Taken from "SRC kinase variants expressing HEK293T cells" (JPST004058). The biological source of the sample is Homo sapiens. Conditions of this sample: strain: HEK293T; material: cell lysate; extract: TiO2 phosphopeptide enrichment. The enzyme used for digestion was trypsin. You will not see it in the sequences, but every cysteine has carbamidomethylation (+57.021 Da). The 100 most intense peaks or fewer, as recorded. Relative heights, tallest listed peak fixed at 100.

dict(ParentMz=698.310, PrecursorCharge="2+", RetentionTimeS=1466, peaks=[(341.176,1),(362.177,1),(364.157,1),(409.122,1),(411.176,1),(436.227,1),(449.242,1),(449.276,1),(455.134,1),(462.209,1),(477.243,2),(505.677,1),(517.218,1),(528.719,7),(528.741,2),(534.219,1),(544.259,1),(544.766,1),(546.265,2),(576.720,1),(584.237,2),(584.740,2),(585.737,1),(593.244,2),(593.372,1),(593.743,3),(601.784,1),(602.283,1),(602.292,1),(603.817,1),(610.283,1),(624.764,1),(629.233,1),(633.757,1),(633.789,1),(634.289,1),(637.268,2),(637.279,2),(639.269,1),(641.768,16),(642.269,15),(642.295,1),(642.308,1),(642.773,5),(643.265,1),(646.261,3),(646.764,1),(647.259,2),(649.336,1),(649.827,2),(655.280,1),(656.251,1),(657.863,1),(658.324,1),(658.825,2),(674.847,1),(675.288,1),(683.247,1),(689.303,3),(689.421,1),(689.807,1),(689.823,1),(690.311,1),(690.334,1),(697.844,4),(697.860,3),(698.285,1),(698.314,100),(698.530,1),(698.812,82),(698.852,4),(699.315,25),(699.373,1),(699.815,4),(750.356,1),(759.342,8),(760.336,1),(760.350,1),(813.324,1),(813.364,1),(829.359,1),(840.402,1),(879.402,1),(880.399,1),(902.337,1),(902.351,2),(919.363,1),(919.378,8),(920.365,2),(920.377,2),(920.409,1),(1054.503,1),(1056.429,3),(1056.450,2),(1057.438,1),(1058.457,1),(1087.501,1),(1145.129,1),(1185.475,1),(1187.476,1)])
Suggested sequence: LPEHCIEY[Phospho]VR
Estimated probability: 0.99
Could also be: none close
Chemical formula: C58H91N16O20PS
Matched intensity: 81%
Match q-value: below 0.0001
Organism: Homo sapiens
Neutral mass: 1394.605 Da
Fragment ions:
517.218	y3 +Y[Phospho]VR
646.261	y4 +E
759.342	y5 +I
919.378	y6 +C
1056.429	y7 +H
528.719	y7++
1185.475	y8 +E
593.244	y8++
641.768	y9++ +P
477.243	b4
637.279	b5 +C
750.356	b6 +I
879.402	b7 +E
629.233	y4-NH3
902.351	y6-NH3
584.237	y8-H2O++
584.740	y8-NH3++
689.303	prec-H2O++
698.314	prec++
593.743	y8++ iso1
642.269	y9++ iso1
642.773	y9++ iso2
647.259	y4 iso1
689.807	prec-H2O++ iso1
690.311	prec-H2O++ iso2
698.812	prec++ iso1
699.315	prec++ iso2
699.815	prec++ iso3
760.350	y5 iso1
880.399	b7 iso1
920.377	y6 iso1
1057.438	y7 iso1